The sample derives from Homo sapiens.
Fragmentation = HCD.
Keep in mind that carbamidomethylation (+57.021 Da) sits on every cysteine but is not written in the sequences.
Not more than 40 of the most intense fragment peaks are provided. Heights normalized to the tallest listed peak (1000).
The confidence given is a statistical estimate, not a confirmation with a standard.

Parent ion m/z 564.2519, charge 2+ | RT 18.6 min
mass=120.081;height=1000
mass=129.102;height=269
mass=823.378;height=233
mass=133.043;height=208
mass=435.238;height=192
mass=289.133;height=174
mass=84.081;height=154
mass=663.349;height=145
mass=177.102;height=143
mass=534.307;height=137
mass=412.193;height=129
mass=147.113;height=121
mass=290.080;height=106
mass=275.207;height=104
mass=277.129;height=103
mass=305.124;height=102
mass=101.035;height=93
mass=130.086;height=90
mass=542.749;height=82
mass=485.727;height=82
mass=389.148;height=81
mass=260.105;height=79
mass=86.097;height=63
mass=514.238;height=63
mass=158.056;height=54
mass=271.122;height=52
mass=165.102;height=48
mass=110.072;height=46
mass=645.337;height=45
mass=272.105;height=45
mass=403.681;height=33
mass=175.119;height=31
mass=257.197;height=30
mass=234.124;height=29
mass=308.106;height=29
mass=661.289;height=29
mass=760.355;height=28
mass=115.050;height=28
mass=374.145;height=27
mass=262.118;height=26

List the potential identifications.
1. [Carbamyl]-GGFCEVCKK, probability 99%

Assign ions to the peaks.
- 84.081: immonium K-17
- 101.035: b1
- 120.081: immonium F
- 129.102: y1-18
- 130.086: y1-17
- 133.043: immonium C(cam)
- 147.113: y1
- 158.056: b2
- 257.197: y2-18
- 260.105: int VC
- 275.207: y2
- 277.129: a3
- 289.133: int CK
- 290.080: int CE
- 305.124: b3
- 308.106: int FC
- 389.148: int CEV
- 403.681: y6-17^2
- 412.193: y6^2
- 435.238: y3
- 485.727: y7^2
- 514.238: y8^2
- 534.307: y4
- 645.337: y5-18
- 663.349: y5
- 823.378: y6

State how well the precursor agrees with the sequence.
Referenced to the computed m/z of 564.2523, the error is -0.6 ppm.